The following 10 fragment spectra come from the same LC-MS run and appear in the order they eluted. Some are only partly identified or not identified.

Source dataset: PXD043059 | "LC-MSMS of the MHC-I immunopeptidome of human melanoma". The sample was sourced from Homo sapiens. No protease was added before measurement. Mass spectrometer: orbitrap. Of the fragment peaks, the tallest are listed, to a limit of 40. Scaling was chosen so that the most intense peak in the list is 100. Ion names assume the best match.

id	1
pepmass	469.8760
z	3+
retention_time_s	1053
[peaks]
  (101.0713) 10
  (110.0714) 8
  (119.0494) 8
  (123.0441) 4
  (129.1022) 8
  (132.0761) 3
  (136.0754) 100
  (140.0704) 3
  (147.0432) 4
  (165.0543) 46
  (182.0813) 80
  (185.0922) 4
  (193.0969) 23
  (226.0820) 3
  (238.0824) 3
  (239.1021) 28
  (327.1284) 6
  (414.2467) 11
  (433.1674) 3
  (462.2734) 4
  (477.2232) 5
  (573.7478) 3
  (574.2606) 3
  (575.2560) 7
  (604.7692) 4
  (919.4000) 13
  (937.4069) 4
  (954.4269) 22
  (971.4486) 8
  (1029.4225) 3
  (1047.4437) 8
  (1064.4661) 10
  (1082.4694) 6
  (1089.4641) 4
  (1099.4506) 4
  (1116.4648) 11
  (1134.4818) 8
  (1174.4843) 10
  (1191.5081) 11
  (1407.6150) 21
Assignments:
101.0713: a1
110.0714: imm(H)
136.0754: imm(Y)
182.0813: y1
239.1021: y2
327.1284: b3-H2O
604.7692: b11-H2O^2
937.4069: b8-NH3
954.4269: b8
1064.4661: b9-H2O
1082.4694: b9
1407.6150: precursor
Candidates, best first: {"QTDKHTENQSGY": 0.90}
PTMs: none
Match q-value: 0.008
Precursor neutral mass: 1406.606 Da

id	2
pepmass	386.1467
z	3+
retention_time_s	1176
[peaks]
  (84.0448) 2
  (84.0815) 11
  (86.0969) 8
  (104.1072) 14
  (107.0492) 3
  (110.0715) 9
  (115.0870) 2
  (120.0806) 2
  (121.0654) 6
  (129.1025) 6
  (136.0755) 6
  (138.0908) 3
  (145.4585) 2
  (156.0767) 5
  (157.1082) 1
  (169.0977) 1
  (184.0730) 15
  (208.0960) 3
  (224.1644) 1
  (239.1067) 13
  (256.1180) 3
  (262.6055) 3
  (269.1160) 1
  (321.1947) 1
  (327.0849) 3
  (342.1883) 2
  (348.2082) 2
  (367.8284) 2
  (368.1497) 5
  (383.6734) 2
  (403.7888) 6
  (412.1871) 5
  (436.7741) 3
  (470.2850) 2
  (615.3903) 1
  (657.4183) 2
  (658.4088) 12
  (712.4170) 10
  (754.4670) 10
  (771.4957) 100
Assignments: nothing assigned
Candidates, best first: no peptide assigned
Precursor neutral mass: 1155.418 Da

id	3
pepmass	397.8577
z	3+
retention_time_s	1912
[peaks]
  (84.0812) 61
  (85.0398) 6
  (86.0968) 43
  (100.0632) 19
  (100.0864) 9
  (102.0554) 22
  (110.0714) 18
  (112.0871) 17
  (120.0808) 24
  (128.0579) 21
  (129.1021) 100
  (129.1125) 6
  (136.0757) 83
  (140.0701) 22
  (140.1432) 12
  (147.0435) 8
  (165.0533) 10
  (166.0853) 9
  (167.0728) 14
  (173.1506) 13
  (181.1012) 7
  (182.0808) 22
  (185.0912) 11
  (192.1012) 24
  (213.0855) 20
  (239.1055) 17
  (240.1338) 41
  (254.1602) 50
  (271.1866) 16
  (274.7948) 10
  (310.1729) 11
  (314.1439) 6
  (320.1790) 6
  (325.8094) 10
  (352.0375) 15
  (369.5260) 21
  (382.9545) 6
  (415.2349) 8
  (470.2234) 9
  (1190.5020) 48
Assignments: nothing assigned
Candidates, best first: unassigned
Precursor neutral mass: 1190.551 Da

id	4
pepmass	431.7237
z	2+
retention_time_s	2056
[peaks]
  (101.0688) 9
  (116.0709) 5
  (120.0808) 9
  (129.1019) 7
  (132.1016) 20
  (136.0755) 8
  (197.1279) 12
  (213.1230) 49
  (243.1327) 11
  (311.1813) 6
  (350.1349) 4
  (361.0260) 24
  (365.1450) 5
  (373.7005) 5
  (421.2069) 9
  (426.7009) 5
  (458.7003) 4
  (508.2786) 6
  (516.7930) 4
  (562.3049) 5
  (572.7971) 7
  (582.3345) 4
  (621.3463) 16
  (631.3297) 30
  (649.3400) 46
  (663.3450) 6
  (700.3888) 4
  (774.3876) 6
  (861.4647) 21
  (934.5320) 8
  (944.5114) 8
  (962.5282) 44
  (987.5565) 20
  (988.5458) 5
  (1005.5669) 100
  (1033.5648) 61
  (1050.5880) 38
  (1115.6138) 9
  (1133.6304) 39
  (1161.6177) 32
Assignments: nothing assigned
Candidates, best first: none found
Precursor neutral mass: 861.433 Da

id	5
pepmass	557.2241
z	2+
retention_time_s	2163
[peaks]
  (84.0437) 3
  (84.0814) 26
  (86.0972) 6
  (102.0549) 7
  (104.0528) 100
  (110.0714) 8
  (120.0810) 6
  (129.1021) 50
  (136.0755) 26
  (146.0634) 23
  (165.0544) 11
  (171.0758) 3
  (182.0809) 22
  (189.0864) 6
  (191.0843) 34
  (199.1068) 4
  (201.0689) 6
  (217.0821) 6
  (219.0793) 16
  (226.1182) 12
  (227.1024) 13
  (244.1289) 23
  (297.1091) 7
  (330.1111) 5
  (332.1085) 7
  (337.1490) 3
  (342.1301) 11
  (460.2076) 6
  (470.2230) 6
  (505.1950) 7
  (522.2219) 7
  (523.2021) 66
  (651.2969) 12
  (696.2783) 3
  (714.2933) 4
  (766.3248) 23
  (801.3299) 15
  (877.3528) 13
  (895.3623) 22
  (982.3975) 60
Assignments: nothing assigned
Candidates, best first: unknown
Precursor neutral mass: 1112.434 Da

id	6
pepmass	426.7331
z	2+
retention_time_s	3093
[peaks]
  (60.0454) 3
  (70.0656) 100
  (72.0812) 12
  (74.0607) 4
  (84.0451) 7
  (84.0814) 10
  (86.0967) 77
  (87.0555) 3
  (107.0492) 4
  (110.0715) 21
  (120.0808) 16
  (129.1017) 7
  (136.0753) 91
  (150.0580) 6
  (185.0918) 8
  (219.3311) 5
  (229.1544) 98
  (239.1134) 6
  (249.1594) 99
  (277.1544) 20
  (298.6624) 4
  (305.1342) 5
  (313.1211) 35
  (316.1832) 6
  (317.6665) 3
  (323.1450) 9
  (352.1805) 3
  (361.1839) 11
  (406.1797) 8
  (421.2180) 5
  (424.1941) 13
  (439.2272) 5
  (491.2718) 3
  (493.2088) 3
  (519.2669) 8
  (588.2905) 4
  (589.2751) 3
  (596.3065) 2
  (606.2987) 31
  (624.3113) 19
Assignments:
60.0454: imm(S)
70.0656: imm(P)
74.0607: imm(T)
84.0451: imm(Q-NH3)
86.0967: imm(L/I)
110.0715: imm(H)
185.0918: internal SP
229.1544: y2
239.1134: internal HT
305.1342: b3-H2O
316.1832: y3
323.1450: b3
352.1805: b7-H2O^2
361.1839: b7^2
406.1797: b4-H2O
424.1941: b4
439.2272: internal HTIS
519.2669: b5-H2O
606.2987: b6-H2O
624.3113: b6
Candidates, best first: {"GQHTISPL": 0.90}
PTMs: none
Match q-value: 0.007
Precursor neutral mass: 851.452 Da

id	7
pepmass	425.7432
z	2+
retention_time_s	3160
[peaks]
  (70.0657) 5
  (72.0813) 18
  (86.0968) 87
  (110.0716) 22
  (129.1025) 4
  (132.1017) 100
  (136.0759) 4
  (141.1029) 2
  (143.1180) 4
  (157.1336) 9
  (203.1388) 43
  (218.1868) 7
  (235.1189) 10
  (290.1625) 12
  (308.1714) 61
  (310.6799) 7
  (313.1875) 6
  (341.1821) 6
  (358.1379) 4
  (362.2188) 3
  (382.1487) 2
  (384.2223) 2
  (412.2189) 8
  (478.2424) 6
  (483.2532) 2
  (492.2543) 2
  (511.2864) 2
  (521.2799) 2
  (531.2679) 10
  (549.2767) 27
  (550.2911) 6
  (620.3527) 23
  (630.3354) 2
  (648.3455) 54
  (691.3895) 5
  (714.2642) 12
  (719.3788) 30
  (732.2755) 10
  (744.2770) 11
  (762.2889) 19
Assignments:
70.0657: imm(P)
72.0813: imm(V)
86.0968: imm(L/I)
110.0716: imm(H)
132.1017: y1
143.1180: a2
203.1388: y2
235.1189: internal HP
290.1625: b3-H2O
308.1714: b3
341.1821: internal PSGV
412.2189: internal PSGVA
492.2543: b5
521.2799: a6
531.2679: b6-H2O
549.2767: b6
620.3527: a7
630.3354: b7-H2O
648.3455: b7
691.3895: a8
719.3788: b8
Candidates, best first: {"AVHPSGVAL": 0.90}
PTMs: none
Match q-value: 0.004
Precursor neutral mass: 849.472 Da

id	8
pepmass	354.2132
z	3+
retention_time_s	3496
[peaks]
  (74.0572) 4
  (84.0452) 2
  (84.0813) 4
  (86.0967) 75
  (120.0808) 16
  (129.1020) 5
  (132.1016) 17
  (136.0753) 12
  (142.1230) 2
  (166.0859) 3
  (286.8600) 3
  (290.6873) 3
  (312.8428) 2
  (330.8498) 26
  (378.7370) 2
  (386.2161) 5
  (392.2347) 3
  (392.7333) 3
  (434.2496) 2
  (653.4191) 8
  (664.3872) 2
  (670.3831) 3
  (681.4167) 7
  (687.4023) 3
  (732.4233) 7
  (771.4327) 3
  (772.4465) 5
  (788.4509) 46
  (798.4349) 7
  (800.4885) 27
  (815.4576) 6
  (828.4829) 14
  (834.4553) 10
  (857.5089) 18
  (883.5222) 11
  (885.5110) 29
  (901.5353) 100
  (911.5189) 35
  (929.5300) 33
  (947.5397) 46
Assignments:
86.0967: imm(L/I)
120.0808: imm(F)
132.1016: y1
290.6873: b5^2
653.4191: a6
664.3872: b6-NH3
681.4167: b6
800.4885: a7
828.4829: b7
901.5353: a8
911.5189: b8-H2O
929.5300: b8
947.5397: y8
Candidates, best first: {"LPRGRTFTL": 0.85}
PTMs: none
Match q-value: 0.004
Precursor neutral mass: 1059.618 Da

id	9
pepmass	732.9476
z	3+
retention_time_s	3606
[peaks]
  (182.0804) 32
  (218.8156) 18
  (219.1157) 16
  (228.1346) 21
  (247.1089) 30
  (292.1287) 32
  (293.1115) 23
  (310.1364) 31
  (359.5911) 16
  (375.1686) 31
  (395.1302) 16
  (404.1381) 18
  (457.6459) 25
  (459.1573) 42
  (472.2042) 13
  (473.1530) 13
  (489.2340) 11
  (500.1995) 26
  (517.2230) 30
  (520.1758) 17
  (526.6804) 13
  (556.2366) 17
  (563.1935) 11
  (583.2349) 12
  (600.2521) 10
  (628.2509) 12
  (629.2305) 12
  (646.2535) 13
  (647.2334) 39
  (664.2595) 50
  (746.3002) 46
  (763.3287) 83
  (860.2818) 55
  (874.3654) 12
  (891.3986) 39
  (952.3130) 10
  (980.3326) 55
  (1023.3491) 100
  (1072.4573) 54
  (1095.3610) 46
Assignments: nothing assigned
Candidates, best first: no peptide assigned
Precursor neutral mass: 2195.821 Da

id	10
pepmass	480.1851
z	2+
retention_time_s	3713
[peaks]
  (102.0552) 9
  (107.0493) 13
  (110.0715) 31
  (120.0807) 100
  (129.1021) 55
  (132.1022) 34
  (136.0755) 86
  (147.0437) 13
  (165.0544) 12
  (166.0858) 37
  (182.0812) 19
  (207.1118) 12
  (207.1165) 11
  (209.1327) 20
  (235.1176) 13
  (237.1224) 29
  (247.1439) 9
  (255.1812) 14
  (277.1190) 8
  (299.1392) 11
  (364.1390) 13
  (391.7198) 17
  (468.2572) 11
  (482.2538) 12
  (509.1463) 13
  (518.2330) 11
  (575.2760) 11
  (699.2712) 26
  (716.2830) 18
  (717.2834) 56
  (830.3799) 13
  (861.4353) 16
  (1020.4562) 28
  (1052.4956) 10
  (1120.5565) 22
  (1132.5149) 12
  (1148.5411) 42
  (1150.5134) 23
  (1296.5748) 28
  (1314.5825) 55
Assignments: nothing assigned
Candidates, best first: none found
Precursor neutral mass: 958.356 Da